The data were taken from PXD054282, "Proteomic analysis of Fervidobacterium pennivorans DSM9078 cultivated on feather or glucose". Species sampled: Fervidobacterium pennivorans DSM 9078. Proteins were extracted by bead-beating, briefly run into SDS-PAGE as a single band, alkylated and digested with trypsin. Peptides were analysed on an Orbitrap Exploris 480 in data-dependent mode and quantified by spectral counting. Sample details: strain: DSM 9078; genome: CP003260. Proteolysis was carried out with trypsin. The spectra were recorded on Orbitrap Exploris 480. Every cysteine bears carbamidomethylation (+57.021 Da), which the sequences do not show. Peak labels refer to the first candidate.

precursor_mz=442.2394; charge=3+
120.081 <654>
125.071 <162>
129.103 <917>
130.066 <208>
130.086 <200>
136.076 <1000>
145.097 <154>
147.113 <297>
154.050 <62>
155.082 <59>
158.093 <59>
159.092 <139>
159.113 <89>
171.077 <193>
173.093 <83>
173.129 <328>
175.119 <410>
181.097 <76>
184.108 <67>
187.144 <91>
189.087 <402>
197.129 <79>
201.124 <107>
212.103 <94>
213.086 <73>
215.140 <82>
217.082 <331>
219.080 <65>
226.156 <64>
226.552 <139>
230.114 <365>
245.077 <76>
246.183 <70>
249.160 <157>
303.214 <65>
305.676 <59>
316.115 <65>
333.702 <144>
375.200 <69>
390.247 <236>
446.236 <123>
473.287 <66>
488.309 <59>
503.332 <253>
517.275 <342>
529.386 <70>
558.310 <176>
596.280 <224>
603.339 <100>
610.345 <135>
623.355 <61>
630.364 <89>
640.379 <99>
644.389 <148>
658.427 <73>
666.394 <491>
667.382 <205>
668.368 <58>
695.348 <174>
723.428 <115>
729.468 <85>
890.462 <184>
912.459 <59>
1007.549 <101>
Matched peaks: 175.119 is y_1 +R; 375.200 is y_3 +AE; 446.236 is y_4 +A; 517.275 is y_5 +A; 630.364 is y_6 +I; 596.280 is b_5; 695.348 is b_6 +V; 158.093 is y_1-NH3
Interpretation: [-17.0265]-QRAEQVIAAAER
Certainty: 0.90
Other possibilities: n/a
PTMs: cyclisation to pyroglutamate on the N-terminus
Chemical formula: C55H93N19O19
Monoisotopic mass: 1323.6895 Da
Matched intensity: 13%
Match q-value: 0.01
Organism: Fervidobacterium pennivorans
Residues whose order the peaks leave open: Q1-Q5, A10-E11
Probably co-isolated: VSQDYAELLKR (3+, m/z 441.24): 303.214 is y_2; 529.386 is y_4; 658.427 is y_5; 729.468 is y_6; 1007.549 is y_8